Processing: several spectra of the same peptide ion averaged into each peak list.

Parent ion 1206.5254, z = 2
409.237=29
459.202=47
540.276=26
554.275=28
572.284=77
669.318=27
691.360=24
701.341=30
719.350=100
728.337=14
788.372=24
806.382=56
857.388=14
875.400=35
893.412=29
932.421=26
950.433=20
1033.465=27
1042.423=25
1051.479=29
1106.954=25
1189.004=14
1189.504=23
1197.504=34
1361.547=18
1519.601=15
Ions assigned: y(3) (409.237), y(4) (540.276), y(5) (669.318), y(8) (1042.423), y(11) (1361.547), y(13) (1519.601), b(4) (459.202), b(5) (572.284), b(6) (719.350), b(7) (806.382), b(8) (893.412), b(9) (950.433), b(10) (1051.479), b(5)-H2O (554.275), b(6)-H2O (701.341), b(7)-H2O (788.372), b(8)-H2O (875.400), b(9)-H2O (932.421), b(10)-H2O (1033.465), a(6) (691.360), p-H2O^2 (1197.504)
First choice: TVEELFSSGTGDFDEEEMYVK (prob. 0.99)
PTMs: none
Chemical formula: C105H154N22O41S
Monoisotopic mass: 2411.0363 Da

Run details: Sample species: Zea mays. Fragmented by CID.